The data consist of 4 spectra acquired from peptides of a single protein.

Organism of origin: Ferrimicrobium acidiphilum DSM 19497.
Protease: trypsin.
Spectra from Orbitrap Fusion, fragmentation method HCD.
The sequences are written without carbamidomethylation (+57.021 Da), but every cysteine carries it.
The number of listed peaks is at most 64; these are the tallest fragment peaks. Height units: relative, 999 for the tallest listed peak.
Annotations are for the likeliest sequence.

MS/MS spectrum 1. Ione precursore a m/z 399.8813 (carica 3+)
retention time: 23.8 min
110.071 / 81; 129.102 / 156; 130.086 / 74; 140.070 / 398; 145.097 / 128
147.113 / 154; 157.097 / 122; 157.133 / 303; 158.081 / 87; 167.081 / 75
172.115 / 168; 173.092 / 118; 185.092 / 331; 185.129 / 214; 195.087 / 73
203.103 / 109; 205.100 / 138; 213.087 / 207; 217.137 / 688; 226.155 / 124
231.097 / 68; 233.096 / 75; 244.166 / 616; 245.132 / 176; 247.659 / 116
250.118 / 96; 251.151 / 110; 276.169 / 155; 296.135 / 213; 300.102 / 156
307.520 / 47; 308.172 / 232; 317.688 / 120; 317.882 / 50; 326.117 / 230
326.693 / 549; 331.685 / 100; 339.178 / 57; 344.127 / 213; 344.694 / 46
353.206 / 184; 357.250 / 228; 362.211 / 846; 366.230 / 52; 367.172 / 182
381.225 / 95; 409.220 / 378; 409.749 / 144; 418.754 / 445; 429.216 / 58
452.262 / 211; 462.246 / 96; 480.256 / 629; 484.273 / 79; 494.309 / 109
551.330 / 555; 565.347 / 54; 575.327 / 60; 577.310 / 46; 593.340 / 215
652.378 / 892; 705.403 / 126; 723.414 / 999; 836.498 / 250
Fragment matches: 147.113 is y1 +K | 244.166 is y2 +P | 357.250 is y3 +L | 494.309 is y4 +H | 247.659 is y4^2+ | 551.330 is y5 +G | 276.169 is y5^2+ | 652.378 is y6 +T | 326.693 is y6^2+ | 723.414 is y7 +A | 362.211 is y7^2+ | 836.498 is y8 +L | 418.754 is y8^2+ | 484.273 is y9^2+ +M | 231.097 is b2 +ET | 129.102 is y1-18 | 130.086 is y1-17 | 226.155 is y2-18 | 317.688 is y6-18^2+ | 705.403 is y7-18 | 353.206 is y7-18^2+ | 409.749 is y8-18^2+ | 213.087 is b2-18 | 344.127 is b3-18 | 203.103 is a2 | 145.097 is AT-28 internal | 157.133 is LA-28 internal | 173.092 is AT internal | 185.129 is LA internal | 195.087 is GH internal | 205.100 is TM-28 internal | 217.137 is ML-28 internal | 233.096 is TM internal | 245.132 is ML internal | 251.151 is HL internal | 296.135 is TGH internal | 308.172 is GHL internal | 367.172 is ATGH internal | 409.220 is TGHL internal | 110.071 is imm. H
Rank 1: ETMLATGHLPK - 99%

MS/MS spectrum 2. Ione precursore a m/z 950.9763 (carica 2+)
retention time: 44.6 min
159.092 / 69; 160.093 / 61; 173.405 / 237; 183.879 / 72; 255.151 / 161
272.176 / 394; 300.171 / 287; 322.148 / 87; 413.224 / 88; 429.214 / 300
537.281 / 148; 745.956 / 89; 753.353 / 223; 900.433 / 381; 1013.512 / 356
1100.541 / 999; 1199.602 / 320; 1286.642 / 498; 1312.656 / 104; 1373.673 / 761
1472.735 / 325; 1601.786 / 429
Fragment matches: 537.281 is y4 | 753.353 is y6 +TD | 900.433 is y7 +F | 1013.512 is y8 +L | 1100.541 is y9 +S | 1199.602 is y10 +V | 1286.642 is y11 +S | 1373.673 is y12 +S | 1472.735 is y13 +V | 1601.786 is y14 +E | 300.171 is b2 +WL | 429.214 is b3 +E | 272.176 is a2 | 159.092 is imm. W
Rank 1: WLEVSSVSLFTDYQAR - 99%

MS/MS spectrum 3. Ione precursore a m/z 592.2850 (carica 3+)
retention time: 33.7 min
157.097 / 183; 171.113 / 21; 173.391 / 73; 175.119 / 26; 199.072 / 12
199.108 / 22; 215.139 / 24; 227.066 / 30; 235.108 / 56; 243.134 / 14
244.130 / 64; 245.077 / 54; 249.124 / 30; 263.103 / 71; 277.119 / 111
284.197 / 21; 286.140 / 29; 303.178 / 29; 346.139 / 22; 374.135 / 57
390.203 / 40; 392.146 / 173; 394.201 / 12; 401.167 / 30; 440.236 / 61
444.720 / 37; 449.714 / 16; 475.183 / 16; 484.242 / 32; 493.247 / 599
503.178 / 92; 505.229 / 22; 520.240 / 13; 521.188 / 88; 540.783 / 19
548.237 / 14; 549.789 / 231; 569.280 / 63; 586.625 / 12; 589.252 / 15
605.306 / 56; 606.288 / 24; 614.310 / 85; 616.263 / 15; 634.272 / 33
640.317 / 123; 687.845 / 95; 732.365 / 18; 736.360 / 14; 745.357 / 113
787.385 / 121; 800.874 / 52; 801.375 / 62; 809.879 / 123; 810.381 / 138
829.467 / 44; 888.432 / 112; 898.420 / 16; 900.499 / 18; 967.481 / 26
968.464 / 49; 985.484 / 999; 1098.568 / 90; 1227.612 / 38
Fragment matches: 175.119 is y1 +R | 303.178 is y2 +Q | 440.236 is y3 +H | 569.280 is y4 +E | 640.317 is y5 +A | 787.385 is y6 +F | 888.432 is y7 +T | 444.720 is y7^2+ | 985.484 is y8 +P | 493.247 is y8^2+ | 1098.568 is y9 +L | 549.789 is y9^2+ | 1227.612 is y10 +E | 614.310 is y10^2+ | 687.845 is y11^2+ +F | 745.357 is y12^2+ +D | 809.879 is y13^2+ +E | 157.097 is b2 +GV | 286.140 is b3 +E | 401.167 is b4 +D | 548.237 is b5 +F | 800.874 is b14^2+ | 967.481 is y8-18 | 968.464 is y8-17 | 484.242 is y8-18^2+ | 540.783 is y9-18^2+ | 605.306 is y10-18^2+ | 520.240 is a5 | 171.113 is PT-28 internal | 199.108 is PT internal | 215.139 is EL-28 internal | 227.066 is ED-18 internal | 235.108 is DF-28 internal | 243.134 is EL internal | 245.077 is ED internal | 249.124 is TF internal | 263.103 is DF internal | 277.119 is FE internal | 374.135 is EDF-18 internal | 390.203 is FEL internal | 392.146 is EDF internal | 505.229 is DFEL internal | 521.188 is EDFE internal | 801.375 is b14^2+ isotope | 810.381 is y13^2+ isotope
Rank 1: GVEDFELPTFAEHQR - 99%

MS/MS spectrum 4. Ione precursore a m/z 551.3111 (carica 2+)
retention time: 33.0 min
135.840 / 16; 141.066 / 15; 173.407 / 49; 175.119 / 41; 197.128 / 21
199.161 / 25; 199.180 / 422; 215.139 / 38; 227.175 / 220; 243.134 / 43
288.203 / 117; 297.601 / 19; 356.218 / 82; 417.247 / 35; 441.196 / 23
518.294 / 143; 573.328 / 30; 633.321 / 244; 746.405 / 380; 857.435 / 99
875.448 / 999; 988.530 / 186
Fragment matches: 175.119 is y1 +R | 288.203 is y2 +L | 417.247 is y3 +E | 518.294 is y4 +T | 633.321 is y5 +D | 746.405 is y6 +L | 875.448 is y7 +E | 988.530 is y8 +L | 227.175 is b2 +LL | 356.218 is b3 +E | 857.435 is y7-18 | 199.180 is a2 | 215.139 is LE-28 internal | 243.134 is LE internal
Rank 1: LLELDTELR - 99%

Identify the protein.
Serine--tRNA ligase (serS, A0A0D8FR43).

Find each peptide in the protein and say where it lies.
LLELDTELR (31-39), GVEDFELPTFAEHQR (137-151), ETMLATGHLPK (215-225), WLEVSSVSLFTDYQAR (359-374).

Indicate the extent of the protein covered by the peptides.
11% of the sequence (51 out of 447 residues).